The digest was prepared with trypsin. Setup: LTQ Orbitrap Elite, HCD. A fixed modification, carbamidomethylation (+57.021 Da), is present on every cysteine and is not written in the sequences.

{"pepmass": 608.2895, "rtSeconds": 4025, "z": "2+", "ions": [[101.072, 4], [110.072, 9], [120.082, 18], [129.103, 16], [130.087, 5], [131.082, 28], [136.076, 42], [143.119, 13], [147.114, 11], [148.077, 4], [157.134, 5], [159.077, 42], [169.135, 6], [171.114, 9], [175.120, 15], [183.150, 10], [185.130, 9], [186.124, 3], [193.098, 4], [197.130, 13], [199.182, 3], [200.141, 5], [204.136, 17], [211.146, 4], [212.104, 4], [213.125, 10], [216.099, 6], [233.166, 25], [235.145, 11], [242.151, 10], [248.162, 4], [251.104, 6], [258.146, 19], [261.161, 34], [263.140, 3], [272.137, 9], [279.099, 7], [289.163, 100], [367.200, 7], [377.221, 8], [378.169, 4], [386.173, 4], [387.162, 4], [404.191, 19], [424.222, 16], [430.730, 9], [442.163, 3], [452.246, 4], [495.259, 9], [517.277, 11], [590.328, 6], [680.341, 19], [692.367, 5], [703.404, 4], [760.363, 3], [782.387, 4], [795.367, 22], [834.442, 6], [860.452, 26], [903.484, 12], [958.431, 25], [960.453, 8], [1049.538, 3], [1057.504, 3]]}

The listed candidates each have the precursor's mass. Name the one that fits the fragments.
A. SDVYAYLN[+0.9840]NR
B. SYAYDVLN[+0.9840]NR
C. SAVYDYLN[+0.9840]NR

Option: C; peptide: SAVYDYLN[+0.9840]NR. Matched fragment ions of the b and y series: 5 for A, 5 for B and 10 for C.

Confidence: 99%
Fragment assignments: [(131.08, "a2"), (136.08, "imm Y"), (143.12, "int(AV-CO)"), (159.08, "b2"), (171.11, "int(AV)"), (175.12, "y1"), (235.15, "int(VY-CO)"), (251.10, "int(YD-CO)"), (258.15, "b3"), (263.14, "int(VY)"), (272.14, "y2-NH3"), (279.10, "int(YD)"), (289.16, "y2"), (378.17, "int(VYD)"), (387.16, "y3-NH3"), (404.19, "y3"), (442.16, "int(YDY)"), (517.28, "y4"), (680.34, "y5"), (795.37, "y6"), (958.43, "y7"), (1057.50, "y8")]